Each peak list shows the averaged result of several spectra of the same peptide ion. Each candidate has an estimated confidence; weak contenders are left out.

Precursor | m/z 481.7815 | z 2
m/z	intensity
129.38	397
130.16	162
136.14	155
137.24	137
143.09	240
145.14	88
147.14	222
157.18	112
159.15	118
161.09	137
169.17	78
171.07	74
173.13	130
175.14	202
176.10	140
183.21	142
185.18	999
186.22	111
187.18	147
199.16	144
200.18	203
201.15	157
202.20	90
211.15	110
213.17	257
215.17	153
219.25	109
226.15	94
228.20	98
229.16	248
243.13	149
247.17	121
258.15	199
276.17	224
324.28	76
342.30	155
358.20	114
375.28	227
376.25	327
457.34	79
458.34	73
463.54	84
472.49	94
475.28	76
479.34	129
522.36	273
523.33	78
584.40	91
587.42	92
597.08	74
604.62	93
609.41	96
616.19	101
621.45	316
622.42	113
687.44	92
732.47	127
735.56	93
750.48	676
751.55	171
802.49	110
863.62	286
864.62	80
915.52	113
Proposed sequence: VLEVFVEK
Chance of being right: 0.99
Lower-ranked matches: n/a
Mods: none; Elemental formula: C46H75N9O13; Explained intensity: 43%; Bond coverage: 7 of 7; Residues whose order the peaks leave open: none
Marked peaks: y1 147.14, a2 185.18, b2 213.17, y2-H2O 258.15, y2 276.17, b3-H2O 324.28, b3 342.30, y3 375.28, y4 522.36, y4 M+1 523.33, y5 621.45, y5 M+1 622.42, b6 687.44, y6-H2O 732.47, y6 750.48, y6 M+1 751.55, y7 863.62, y7 M+1 864.62

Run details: The biological material was derived from Zea mays. The fragments were produced by HCD. MS2 resolution: low (0.5 m/z tolerance).